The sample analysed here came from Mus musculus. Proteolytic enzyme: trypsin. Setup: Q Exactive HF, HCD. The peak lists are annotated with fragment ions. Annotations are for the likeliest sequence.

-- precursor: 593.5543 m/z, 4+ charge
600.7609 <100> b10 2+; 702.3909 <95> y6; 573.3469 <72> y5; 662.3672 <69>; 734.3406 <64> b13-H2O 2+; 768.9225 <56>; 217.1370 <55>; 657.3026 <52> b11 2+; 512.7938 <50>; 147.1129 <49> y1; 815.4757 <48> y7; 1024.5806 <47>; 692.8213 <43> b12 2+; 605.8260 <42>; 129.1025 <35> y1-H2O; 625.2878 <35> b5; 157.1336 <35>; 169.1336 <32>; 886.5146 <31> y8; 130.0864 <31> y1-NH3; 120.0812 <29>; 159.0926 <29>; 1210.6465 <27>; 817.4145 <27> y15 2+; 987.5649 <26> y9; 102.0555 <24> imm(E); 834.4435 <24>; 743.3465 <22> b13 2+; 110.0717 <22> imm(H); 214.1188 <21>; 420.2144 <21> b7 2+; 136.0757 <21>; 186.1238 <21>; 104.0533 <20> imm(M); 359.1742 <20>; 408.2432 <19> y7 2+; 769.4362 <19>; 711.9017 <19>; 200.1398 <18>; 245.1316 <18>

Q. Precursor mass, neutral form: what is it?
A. Multiplying (m/z − 1.00728) by 4 gives a neutral mass of 2370.188 Da.

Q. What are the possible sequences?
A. {"VCERHLTMDDLATALEGNRVK": "99%"}